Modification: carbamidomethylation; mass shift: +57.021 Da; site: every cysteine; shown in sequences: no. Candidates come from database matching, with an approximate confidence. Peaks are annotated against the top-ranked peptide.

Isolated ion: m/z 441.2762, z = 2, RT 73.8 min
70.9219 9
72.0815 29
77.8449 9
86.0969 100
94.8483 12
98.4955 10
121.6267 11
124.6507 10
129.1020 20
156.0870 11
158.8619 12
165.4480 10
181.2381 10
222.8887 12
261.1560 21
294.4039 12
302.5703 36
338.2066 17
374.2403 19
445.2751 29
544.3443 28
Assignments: 261.1560 = y_2, 374.2403 = y_3, 445.2751 = y_4, 544.3443 = y_5, 338.2066 = b_3, 129.1020 = y_1-H2O, 72.0815 = imm(V), 86.0969 = imm(L/I)
Putative peptide: (-17.03)-QLIVALNK (99%)
Formula: C41H72N10O11
Calculated mass: 880.5382 Da
Precursor mass error: -0.4 ppm
Explained intensity: 61%
Cleavages seen: 4 of 7
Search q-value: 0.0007
Protein: Elongation factor 1-alpha (ASPBRDRAFT_180763, A0A1L9UG37)
Taxon: Aspergillus brasiliensis
Residues whose order the peaks leave open: Q1-I3, N7-K8

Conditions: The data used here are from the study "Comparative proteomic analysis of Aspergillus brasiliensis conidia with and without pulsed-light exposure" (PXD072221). In terms of species, the sample is from Aspergillus brasiliensis CBS 101740. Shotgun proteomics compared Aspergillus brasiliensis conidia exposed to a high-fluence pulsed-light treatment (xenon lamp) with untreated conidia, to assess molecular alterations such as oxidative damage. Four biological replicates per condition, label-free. Sample conditions: strain: CBS 101740; material: conidia; treatment: pulsed light; dose: 1.24 J/cm2. Protein cleavage by trypsin. Instrument for these spectra: Q Exactive HF.